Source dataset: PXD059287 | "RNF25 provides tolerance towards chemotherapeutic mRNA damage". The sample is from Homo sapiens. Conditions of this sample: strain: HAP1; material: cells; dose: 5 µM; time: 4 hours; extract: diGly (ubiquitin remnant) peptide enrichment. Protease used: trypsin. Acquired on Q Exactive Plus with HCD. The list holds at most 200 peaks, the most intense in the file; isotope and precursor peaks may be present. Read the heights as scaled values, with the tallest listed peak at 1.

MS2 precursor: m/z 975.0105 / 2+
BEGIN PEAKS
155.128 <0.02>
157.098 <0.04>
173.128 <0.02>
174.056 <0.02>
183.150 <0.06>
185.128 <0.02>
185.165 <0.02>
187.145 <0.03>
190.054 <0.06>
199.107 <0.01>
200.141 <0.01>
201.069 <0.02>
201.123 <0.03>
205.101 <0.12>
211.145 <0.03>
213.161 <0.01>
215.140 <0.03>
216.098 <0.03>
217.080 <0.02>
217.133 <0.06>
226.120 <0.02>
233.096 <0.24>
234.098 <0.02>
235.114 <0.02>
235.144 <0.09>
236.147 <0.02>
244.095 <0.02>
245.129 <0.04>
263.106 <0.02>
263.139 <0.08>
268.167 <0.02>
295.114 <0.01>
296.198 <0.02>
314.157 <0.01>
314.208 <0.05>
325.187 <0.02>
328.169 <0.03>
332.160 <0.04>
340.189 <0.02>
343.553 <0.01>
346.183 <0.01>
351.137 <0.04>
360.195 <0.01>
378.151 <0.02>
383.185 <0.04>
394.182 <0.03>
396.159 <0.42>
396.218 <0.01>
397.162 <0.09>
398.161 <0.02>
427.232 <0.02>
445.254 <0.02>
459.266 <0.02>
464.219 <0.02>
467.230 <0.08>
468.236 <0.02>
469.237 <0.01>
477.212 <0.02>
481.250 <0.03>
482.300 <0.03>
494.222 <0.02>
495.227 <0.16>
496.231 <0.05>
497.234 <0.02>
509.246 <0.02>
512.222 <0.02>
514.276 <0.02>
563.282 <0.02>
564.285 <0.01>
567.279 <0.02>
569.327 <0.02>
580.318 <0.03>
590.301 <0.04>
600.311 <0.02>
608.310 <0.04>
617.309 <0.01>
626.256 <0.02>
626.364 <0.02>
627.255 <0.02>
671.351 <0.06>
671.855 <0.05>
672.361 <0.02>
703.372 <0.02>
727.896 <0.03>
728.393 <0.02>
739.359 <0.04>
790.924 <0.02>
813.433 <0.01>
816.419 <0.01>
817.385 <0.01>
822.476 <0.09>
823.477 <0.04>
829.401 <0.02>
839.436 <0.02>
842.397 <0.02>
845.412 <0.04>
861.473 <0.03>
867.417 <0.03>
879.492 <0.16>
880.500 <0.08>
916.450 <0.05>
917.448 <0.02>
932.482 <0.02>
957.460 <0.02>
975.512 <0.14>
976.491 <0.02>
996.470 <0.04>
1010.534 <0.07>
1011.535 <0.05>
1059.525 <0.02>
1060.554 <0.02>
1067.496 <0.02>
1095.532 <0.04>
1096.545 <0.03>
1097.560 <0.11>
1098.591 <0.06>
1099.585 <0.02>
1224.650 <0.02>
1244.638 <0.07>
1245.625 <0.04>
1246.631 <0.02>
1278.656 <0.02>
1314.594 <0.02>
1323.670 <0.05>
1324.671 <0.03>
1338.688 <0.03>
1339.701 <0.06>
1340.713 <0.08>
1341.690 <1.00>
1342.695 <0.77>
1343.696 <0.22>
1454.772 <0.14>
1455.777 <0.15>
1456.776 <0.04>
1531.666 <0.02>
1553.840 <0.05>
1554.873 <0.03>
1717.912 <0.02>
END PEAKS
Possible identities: {"TMYVLPFSMGPVGSPLSR(+10.01)": "90%"}
Precursor error: +12.2 ppm
Matched intensity: 72%
Cleavages seen: 13 of 17
From protein: Phosphoenolpyruvate carboxykinase [GTP], mitochondrial (PCK2, Q16822)
Taxon: Homo sapiens
Interpreted peaks:
ion	m/z
internal-VG	157.098
internal-LS-CO	173.128
internal-LP-CO	183.150
y(1)	185.128
internal-VL-CO	185.165
internal-LS	201.123
a(2)	205.101
internal-LP	211.145
internal-VL	213.161
internal-PF-CO	217.133
b(2)	233.096
b(2) 13C	234.098
internal-YV-CO	235.144
internal-YV-CO 13C	236.147
internal-PF	245.129
internal-YV	263.139
internal-MY	295.114
internal-PFS	332.160
b(3)-H2O	378.151
internal-MYV	394.182
b(3)	396.159
b(3) 13C	397.162
b(3) 13C2	398.161
a(4)	467.230
a(4) 13C	468.236
b(4)-H2O	477.212
y(4)	482.300
b(4)	495.227
b(4) 13C	496.231
b(4) 13C2	497.234
y(5)	569.327
a(5)	580.318
b(5)-H2O	590.301
b(5)	608.310
y(13)(2+)	671.351
y(13)(2+) 13C	671.855
y(13)(2+) 13C2	672.361
y(14)(2+)	727.896
y(14)(2+) 13C	728.393
y(8)	822.476
y(8) 13C	823.477
y(9)-H2O	861.473
y(9)	879.492
y(9) 13C	880.500
y(10)	1010.534
y(10) 13C	1011.535
y(11)	1097.560
y(12)	1244.638
b(12)	1323.670
b(12) 13C	1324.671
y(13)	1341.690
y(13) 13C	1342.695
y(13) 13C2	1343.696
y(14)	1454.772
y(14) 13C	1455.777
y(14) 13C2	1456.776
y(15)	1553.840